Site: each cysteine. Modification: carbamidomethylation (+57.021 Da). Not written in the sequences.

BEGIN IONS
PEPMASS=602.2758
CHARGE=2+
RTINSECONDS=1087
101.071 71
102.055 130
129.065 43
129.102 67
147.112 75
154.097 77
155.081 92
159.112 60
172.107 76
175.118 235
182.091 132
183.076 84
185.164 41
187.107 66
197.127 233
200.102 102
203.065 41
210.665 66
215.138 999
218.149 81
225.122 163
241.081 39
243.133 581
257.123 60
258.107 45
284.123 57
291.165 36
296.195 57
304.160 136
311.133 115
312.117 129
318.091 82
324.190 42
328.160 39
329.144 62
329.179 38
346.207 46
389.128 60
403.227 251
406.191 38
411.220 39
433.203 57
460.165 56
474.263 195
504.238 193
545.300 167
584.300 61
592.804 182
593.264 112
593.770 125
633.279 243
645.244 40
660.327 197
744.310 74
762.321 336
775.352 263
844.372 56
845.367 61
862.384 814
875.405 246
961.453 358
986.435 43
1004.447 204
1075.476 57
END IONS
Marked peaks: {"175.118": "y1 +R", "304.160": "y2 +E", "433.203": "y3 +E", "504.238": "y4 +A", "633.279": "y5 +E", "762.321": "y6 +E", "875.405": "y7 +L", "1004.447": "y8 +E", "1075.476": "y9 +A", "200.102": "b2 +QA", "329.144": "b3 +E", "744.310": "y6-H2O", "986.435": "y8-H2O", "182.091": "b2-H2O", "183.076": "b2-NH3", "311.133": "b3-H2O", "312.117": "b3-NH3", "101.071": "a1", "172.107": "a2", "593.264": "parent-H2O++", "102.055": "imm(E)", "593.770": "parent-H2O++ 13C"}
Candidate: QAELEEAEER
Estimated confidence: confident
Modifications: none
Elemental formula: C48H78N14O22
Mass error: -3.7 ppm
Bond coverage: 9 of 9
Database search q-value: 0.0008
Measured neutral mass: 1202.537 Da
Termini: one end was not made by the enzyme
Stretches of unproven order: none

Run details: The sample was prepared from Actinia fragacea. Recorded for this sample: extract: SDT buffer protein extract, trypsin digest. Digestion of the proteins employed trypsin. Fragmentation by HCD; spectra measured on Q Exactive HF.